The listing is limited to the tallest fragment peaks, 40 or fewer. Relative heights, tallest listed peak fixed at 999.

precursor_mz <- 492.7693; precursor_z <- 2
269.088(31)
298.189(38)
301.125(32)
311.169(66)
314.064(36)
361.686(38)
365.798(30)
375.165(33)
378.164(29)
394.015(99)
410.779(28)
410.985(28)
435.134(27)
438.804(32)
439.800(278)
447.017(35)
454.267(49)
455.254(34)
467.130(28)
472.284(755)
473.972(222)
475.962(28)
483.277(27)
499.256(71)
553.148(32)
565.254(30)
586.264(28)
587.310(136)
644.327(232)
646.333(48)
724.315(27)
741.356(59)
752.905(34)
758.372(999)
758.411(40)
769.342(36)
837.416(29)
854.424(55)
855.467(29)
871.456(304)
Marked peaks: 472.28 (y4); 587.31 (y5 +D); 644.33 (y6 +G); 758.37 (y7 +N); 871.46 (y8 +L); 455.25 (y4-NH3); 854.42 (y8-NH3)
Proposed peptides:
#1 ILNGDPTVR	90%
Mods: none
Formula: C42H73N13O14
Matched intensity: 60%
Source protein: Peroxisomal carnitine O-octanoyltransferase (CROT, O19094)
Stretches of unproven order: P6-R9

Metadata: Material from Bos taurus was analysed. Protein digestion was performed with trypsin. Spectra were acquired on timsTOF.